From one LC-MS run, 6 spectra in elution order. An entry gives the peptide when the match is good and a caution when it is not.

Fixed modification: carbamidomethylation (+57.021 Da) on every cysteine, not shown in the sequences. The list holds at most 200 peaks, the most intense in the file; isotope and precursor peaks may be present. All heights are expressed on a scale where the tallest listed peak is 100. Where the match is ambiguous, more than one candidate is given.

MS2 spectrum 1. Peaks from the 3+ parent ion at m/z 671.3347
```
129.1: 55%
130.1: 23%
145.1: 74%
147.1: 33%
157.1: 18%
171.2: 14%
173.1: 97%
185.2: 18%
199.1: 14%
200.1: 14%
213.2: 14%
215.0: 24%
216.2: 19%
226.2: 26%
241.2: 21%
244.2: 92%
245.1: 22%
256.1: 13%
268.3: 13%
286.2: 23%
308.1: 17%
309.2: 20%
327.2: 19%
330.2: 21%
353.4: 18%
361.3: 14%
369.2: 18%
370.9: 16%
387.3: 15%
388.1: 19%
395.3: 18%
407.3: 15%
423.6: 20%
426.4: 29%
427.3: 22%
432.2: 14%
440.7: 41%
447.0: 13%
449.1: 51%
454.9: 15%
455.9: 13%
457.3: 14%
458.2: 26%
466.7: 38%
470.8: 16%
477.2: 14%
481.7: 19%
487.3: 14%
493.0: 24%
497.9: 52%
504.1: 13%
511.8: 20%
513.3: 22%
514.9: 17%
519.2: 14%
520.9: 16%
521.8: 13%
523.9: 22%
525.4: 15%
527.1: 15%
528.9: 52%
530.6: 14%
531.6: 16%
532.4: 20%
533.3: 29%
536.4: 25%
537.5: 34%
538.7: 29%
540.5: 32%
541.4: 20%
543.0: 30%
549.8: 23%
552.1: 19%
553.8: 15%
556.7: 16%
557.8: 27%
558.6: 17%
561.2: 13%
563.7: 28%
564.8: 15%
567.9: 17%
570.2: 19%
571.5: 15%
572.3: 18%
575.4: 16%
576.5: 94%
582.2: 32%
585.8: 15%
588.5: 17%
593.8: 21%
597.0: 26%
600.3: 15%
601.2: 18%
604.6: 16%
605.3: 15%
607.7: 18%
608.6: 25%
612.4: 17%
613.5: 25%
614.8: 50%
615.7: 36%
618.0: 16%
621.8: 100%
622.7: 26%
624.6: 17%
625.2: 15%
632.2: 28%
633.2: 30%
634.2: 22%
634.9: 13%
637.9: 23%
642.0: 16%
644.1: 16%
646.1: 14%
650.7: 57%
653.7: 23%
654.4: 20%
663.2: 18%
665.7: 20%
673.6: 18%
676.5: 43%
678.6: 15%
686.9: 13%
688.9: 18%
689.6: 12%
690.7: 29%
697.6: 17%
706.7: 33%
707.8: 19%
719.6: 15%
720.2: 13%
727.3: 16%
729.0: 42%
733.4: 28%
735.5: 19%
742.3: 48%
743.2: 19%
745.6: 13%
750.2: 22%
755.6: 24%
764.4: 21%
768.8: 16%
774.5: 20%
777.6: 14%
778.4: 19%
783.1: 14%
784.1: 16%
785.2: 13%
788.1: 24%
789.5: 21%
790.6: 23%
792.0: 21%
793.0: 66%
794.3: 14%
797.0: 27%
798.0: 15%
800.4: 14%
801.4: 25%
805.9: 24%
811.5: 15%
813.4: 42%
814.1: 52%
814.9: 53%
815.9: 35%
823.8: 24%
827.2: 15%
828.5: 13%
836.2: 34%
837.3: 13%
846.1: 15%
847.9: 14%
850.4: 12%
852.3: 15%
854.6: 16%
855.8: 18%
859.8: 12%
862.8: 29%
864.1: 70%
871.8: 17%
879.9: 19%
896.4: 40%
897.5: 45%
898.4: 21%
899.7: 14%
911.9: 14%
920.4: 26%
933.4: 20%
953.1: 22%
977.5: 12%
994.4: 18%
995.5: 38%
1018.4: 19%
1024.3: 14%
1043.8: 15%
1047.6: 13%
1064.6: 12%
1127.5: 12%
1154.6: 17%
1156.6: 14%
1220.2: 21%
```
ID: TAITASSKEEPSAARTS[Phospho]PK, 0.85; TAITASSKEEPSAART[Phospho]SPK, 0.10
Same sequence; the site is what is uncertain.
Mods: phosphorylation on S17
Organism: Saccharomyces cerevisiae
Fragment matches (first sequence): 173.1 (b2), 576.5 (y16^3+), 244.2 (y2), 145.1 (a2), 864.1 (y16^2+), 129.1 (y1-18), 497.9 (y9^2+), 897.5 (y8), 813.4 (y15^2+), 836.2 (b17-98^2+), 147.1 (y1), 458.2 (b5), 801.4 (b16^2+), 286.2 (b3), 898.4 (y8 isotope), 1018.4 (b10), 994.4 (y9), 387.3 (b4)

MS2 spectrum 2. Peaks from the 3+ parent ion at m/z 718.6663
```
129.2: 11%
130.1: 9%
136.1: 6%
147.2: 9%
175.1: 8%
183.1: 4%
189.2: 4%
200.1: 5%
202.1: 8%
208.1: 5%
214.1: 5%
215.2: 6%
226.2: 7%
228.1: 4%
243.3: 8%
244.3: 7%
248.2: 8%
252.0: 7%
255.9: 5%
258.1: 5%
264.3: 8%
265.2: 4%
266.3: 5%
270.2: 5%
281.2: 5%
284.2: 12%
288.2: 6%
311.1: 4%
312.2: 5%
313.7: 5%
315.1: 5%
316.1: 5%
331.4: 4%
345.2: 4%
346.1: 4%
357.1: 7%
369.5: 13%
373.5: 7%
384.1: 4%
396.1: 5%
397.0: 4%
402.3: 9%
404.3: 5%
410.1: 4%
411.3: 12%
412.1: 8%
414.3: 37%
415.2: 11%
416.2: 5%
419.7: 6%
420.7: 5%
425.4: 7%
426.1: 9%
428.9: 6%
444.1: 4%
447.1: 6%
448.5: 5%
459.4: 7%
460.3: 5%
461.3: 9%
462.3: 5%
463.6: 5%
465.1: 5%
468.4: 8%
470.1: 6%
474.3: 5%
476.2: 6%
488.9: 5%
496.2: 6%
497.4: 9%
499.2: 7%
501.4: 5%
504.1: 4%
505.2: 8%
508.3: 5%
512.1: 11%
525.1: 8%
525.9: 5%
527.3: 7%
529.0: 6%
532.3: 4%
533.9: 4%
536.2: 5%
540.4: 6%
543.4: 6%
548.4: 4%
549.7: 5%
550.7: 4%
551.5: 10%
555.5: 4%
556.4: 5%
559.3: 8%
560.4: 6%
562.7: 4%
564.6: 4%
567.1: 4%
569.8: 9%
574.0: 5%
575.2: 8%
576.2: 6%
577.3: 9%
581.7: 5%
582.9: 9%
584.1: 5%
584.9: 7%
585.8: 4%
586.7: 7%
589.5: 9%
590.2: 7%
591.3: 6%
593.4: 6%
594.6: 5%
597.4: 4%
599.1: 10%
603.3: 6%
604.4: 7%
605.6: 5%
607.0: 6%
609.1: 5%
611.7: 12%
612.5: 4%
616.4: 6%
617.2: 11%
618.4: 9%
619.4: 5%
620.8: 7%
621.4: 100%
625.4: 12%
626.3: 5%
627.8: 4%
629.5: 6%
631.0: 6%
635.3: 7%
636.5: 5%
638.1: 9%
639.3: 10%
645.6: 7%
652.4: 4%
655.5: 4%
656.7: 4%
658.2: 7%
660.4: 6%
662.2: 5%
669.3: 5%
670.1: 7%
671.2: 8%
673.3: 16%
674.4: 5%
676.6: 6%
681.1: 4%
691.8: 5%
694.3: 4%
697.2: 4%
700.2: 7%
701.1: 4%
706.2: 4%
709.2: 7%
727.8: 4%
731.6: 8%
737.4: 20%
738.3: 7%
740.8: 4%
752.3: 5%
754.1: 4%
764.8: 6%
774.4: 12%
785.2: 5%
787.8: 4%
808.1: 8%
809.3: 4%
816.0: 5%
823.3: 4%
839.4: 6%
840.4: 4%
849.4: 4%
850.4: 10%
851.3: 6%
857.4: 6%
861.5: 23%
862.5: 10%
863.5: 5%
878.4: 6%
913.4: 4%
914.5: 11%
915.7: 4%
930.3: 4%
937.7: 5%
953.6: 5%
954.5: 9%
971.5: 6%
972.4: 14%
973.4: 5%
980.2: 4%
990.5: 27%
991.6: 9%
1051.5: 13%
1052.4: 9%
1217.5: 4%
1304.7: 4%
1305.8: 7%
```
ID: RSST[Phospho]PQISNIESTGSGGMHK, 0.45; RSS[Phospho]TPQISNIESTGSGGMHK, 0.35; RS[Phospho]STPQISNIESTGSGGMHK, 0.15
Same sequence; the site is what is uncertain.
Fragment matches (first sequence): 414.3 (b4-98), 990.5 (y10), 861.5 (y9), 737.4 (b6), 673.3 (y7), 1051.5 (b9), 369.5 (b6^2+), 284.2 (y2), 774.4 (y8), 415.2 (y3), 129.2 (a1 or y1-18), 862.5 (y9 isotope), 639.3 (b6-98), 850.4 (b7), 1052.4 (b9 isotope), 991.6 (y10 isotope), 147.2 (y1), 582.9 (b10^2+), 738.3 (b6 isotope), 616.4 (y6), 851.3 (b7 isotope), 674.4 (y7 isotope), 1304.7 (y13)

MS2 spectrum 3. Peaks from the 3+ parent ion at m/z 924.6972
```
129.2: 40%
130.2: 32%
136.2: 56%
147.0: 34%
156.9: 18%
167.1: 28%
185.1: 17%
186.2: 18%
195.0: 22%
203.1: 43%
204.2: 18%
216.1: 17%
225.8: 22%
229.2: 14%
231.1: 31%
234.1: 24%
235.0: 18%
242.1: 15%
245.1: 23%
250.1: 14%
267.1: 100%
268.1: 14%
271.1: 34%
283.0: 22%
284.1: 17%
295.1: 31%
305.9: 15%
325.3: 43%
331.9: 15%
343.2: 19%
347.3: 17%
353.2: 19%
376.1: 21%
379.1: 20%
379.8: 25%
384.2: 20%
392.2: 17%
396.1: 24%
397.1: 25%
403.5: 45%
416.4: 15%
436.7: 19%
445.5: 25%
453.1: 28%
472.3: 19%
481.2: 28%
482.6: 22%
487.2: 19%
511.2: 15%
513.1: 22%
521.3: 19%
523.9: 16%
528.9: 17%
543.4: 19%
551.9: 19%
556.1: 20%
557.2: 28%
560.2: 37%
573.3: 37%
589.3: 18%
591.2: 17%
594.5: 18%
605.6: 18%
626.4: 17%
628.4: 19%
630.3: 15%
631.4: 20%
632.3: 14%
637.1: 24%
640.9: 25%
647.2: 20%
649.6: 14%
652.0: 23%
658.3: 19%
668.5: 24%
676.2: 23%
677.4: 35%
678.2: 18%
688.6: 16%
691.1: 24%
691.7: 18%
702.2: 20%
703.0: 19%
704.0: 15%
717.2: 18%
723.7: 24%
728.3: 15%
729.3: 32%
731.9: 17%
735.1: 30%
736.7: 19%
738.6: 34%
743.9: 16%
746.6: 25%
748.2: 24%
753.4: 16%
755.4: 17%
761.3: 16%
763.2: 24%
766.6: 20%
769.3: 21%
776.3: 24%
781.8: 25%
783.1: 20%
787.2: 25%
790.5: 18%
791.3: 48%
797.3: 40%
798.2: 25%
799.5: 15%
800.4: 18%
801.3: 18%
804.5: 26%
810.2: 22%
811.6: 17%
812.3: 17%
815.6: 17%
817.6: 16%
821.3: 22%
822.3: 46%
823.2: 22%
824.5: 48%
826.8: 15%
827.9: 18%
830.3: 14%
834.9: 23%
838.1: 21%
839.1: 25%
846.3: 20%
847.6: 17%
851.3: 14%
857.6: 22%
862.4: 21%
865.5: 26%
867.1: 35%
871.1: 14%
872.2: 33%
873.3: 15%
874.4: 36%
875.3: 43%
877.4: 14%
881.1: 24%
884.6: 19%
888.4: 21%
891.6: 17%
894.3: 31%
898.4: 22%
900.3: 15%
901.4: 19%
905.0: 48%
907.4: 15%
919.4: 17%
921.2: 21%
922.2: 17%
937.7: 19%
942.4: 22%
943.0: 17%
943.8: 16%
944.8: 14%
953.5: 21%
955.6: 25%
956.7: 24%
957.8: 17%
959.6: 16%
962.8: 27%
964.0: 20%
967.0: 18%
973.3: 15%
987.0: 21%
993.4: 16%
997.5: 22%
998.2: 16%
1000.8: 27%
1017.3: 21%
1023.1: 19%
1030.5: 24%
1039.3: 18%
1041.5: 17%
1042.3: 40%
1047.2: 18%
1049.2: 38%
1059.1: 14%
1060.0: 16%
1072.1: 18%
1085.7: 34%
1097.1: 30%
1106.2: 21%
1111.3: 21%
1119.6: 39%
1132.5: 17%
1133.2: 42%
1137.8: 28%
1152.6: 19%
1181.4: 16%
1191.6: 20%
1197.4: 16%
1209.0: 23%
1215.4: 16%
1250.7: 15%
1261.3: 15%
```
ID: M[Oxidation]FTSTS[Phospho]PRNSSSLDS[Phospho]DHDAYYSK, 0.15; M[Oxidation]FTSTS[Phospho]PRNSS[Phospho]SLDSDHDAYYSK, 0.10; M[Oxidation]FTS[Phospho]TSPRNSSSLDS[Phospho]DHDAYYSK, 0.10; M[Oxidation]FTSTS[Phospho]PRNSSS[Phospho]LDSDHDAYYSK, 0.10
Same sequence; the site is what is uncertain.
Fragment matches (first sequence): 267.1 (a2), 136.2 (imm Y), 129.2 (y1-18), 560.2 (y4), 147.0 (y1), 295.1 (b2), 804.5 (b14^2+), 397.1 (y3), 234.1 (y2), 396.1 (b3), 631.4 (y5), 827.9 (y14^2+)

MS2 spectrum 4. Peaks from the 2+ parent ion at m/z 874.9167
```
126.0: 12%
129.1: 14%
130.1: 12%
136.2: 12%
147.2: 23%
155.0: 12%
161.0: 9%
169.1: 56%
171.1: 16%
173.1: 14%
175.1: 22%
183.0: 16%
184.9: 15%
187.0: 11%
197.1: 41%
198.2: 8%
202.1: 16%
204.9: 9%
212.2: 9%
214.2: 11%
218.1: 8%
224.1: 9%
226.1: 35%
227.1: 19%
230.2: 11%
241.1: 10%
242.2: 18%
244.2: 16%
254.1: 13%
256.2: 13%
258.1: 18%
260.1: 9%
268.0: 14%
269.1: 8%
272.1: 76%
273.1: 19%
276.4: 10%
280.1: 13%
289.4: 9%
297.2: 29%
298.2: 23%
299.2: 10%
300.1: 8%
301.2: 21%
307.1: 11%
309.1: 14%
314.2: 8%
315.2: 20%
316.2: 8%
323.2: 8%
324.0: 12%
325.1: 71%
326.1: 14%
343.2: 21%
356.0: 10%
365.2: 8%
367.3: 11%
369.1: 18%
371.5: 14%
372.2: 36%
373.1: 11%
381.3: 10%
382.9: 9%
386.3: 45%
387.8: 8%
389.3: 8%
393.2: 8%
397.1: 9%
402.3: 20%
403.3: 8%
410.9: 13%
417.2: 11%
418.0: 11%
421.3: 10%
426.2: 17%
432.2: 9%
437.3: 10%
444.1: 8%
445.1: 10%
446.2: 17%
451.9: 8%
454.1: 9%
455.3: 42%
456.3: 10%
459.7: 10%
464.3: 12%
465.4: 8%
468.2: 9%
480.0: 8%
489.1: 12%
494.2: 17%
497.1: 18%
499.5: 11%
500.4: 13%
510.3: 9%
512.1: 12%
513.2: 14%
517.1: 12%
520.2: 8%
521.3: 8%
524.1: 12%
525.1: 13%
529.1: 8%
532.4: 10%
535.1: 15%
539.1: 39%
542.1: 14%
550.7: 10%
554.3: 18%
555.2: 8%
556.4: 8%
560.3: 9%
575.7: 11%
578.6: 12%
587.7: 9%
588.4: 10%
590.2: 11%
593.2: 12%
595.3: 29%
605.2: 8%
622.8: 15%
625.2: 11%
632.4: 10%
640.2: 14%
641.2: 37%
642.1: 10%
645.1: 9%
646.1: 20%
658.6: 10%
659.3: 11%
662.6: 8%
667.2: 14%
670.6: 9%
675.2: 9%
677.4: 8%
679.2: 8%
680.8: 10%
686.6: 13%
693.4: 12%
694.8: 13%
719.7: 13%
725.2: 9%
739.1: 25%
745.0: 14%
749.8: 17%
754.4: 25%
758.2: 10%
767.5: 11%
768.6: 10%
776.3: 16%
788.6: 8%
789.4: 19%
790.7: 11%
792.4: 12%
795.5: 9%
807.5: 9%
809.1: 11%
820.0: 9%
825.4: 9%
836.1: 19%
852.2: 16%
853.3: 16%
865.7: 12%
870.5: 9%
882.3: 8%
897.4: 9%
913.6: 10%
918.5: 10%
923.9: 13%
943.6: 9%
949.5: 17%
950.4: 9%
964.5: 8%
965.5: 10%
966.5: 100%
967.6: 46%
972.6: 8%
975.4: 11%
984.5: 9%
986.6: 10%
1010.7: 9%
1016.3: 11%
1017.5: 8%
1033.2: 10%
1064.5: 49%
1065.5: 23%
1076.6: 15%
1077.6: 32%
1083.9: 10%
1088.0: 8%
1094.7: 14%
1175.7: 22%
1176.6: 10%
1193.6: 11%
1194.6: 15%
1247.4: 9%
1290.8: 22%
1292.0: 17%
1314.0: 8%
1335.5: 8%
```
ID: GDSTPVQPDLSVT[Phospho]PQK, 0.99
Mods: phosphorylation on T13
Organism: Saccharomyces cerevisiae
Fragment matches: 966.5 (y9-98), 1064.5 (y9), 455.3 (y4-98), 539.1 (b6-18), 641.2 (y6-98), 372.2 (y3), 1065.5 (y9 isotope), 147.2 (y1), 1290.8 (y12-98), 343.2 (b4-18), 242.2 (b3-18), 554.3 (y5-98), 1094.7 (y10-98), 173.1 (b2), 155.0 (b2-18), 1193.6 (y11-98), 373.1 (y3 isotope), 456.3 (y4-98 isotope), 642.1 (y6-98 isotope), 897.4 (b9), 260.1 (b3), 555.2 (y5-98 isotope)

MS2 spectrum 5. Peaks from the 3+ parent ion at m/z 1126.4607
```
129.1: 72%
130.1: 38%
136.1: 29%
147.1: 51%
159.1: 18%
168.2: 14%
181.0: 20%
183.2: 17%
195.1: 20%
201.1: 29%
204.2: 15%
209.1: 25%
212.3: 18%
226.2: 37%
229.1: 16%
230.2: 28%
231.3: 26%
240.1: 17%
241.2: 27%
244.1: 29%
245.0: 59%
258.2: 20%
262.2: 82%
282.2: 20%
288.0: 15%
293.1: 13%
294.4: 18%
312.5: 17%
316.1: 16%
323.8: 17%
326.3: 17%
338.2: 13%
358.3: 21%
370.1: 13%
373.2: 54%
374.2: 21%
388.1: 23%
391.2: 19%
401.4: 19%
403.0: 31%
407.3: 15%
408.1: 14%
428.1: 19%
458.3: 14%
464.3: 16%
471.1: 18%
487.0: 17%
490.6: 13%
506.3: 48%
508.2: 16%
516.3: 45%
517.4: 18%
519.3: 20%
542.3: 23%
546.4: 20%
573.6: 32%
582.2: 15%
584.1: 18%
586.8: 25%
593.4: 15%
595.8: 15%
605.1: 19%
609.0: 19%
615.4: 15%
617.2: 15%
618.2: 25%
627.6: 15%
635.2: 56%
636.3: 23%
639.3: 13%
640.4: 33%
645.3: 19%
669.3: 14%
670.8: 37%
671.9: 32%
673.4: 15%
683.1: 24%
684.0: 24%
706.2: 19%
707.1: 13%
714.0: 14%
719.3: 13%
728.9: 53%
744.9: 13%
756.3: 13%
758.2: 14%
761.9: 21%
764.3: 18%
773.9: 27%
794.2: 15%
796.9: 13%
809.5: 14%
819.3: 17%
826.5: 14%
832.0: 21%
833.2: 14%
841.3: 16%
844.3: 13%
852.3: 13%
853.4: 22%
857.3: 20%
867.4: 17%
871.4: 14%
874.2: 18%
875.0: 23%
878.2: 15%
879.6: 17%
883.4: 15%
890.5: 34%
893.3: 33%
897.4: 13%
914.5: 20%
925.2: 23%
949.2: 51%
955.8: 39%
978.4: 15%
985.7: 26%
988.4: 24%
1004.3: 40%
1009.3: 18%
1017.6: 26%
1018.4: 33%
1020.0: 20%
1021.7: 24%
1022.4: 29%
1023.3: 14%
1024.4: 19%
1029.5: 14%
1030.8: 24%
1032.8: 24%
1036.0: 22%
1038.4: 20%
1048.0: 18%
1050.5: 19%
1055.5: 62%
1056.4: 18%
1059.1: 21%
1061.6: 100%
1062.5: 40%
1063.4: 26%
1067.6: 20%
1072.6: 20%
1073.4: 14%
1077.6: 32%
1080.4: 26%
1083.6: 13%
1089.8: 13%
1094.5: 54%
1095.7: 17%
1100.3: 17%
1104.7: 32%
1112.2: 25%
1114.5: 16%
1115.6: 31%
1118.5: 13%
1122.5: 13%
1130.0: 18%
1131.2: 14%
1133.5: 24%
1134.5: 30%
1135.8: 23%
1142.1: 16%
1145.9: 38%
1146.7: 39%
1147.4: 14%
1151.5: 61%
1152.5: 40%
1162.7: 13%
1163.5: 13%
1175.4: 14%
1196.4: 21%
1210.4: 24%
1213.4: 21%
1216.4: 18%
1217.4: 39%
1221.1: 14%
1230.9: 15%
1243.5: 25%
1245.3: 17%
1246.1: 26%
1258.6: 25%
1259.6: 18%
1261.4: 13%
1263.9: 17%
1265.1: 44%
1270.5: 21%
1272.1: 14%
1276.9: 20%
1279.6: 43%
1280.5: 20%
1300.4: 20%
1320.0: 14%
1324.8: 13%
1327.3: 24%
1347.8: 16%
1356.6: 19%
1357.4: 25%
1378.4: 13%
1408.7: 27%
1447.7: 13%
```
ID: TQS[Phospho]SESRLY[Phospho]ELSAEDLEKEEEEEDEDK, 0.15; TQS[Phospho]S[Phospho]ESRLYELSAEDLEKEEEEEDEDK, 0.15; TQSS[Phospho]ESRLY[Phospho]ELSAEDLEKEEEEEDEDK, 0.15; TQSS[Phospho]ES[Phospho]RLYELSAEDLEKEEEEEDEDK, 0.10
Same sequence; the site is what is uncertain.
Fragment matches (first sequence): 262.2 (y2), 129.1 (y1-18), 1151.5 (y9), 635.2 (y5), 147.1 (y1), 506.3 (y4), 1279.6 (y10), 1152.5 (y9 isotope), 893.3 (y7), 640.4 (y10^2+), 1022.4 (y8), 230.2 (b2), 1408.7 (y11), 985.7 (b16^2+), 1133.5 (y9-18), 636.3 (y5 isotope), 1280.5 (y10 isotope), 391.2 (y3), 764.3 (y6), 883.4 (y14^2+), 1023.3 (y8 isotope), 871.4 (b8-98 or b14^2+), 1083.6 (y18^2+), 1447.7 (y23^2+)

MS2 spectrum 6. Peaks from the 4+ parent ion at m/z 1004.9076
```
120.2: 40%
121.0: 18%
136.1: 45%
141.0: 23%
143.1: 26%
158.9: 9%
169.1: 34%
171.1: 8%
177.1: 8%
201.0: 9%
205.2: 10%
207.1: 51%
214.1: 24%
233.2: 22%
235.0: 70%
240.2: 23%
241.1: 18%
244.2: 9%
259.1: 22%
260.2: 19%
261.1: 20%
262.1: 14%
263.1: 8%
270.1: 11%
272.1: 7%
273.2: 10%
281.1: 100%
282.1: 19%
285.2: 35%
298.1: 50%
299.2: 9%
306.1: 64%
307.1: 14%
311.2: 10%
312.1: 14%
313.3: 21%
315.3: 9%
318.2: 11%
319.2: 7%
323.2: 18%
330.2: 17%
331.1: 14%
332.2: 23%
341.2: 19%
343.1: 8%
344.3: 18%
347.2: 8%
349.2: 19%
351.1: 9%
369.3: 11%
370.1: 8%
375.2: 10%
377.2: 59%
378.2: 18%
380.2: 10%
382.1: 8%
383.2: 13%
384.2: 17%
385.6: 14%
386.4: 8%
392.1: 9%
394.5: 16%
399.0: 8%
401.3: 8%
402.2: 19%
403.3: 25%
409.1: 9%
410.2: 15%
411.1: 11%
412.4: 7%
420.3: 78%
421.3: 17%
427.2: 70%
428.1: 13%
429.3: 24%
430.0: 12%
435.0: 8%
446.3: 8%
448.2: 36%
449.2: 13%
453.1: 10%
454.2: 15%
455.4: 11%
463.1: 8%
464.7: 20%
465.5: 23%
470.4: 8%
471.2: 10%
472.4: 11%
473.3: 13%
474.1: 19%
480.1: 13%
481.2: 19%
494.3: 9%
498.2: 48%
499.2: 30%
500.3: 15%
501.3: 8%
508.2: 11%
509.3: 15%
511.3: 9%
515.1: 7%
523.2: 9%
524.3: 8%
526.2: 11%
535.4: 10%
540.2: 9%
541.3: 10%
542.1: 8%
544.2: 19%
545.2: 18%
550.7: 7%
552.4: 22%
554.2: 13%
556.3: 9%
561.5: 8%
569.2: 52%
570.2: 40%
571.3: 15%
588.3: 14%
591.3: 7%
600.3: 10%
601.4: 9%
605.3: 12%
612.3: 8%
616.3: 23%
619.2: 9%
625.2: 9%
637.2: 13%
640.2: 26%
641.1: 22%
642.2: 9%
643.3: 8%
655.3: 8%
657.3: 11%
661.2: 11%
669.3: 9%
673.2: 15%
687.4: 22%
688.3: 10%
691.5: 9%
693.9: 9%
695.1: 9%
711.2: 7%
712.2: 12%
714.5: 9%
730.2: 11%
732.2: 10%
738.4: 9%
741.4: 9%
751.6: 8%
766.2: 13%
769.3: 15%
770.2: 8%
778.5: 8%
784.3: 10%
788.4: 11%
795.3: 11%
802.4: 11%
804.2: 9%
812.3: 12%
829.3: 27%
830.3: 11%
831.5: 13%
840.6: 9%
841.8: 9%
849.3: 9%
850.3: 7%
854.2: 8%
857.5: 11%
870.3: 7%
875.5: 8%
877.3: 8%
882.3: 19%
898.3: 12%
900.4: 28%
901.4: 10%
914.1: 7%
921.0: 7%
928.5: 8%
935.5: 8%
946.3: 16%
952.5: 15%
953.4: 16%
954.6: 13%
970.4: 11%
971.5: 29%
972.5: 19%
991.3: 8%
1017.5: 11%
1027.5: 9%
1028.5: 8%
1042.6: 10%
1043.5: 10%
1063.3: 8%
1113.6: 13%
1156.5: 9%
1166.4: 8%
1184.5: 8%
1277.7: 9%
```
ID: YAAAAPAATS[Phospho]AASGDAAPAEEAAAEEEEESDDDM[Oxidation]GFGLFD, 0.35; YAAAAPAATSAASGDAAPAEEAAAEEEEES[Phospho]DDDM[Oxidation]GFGLFD, 0.25; YAAAAPAATSAAS[Phospho]GDAAPAEEAAAEEEEESDDDM[Oxidation]GFGLFD, 0.20; YAAAAPAAT[Phospho]SAASGDAAPAEEAAAEEEEESDDDM[Oxidation]GFGLFD, 0.10
Same sequence; the site is what is uncertain.
Organism: Saccharomyces cerevisiae
Fragment matches (first sequence): 281.1 (y2), 235.0 (b2), 306.1 (b3), 377.2 (b4), 207.1 (a2), 136.1 (imm Y), 120.2 (imm F), 448.2 (b5), 616.3 (b7), 687.4 (b8), 378.2 (b4 isotope), 449.2 (b5 isotope), 898.3 (b20^2+), 802.4 (y7), 788.4 (b9), 688.3 (b8 isotope), 669.3 (b8-18), 1166.4 (b13-18), 655.3 (y6), 928.5 (b11-98), 1184.5 (b13), 914.1 (b21-98^2+)

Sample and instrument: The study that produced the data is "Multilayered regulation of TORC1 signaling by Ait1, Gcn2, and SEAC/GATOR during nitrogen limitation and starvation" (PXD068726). Organism: Saccharomyces cerevisiae. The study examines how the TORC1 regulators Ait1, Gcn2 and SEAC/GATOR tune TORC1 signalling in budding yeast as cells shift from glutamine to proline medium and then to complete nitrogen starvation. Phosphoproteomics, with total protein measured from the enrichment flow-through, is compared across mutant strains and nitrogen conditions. Protease for the digest: trypsin. These spectra were measured on Orbitrap Fusion Lumos. Expect fragment mass errors of up to 0.5 m/z.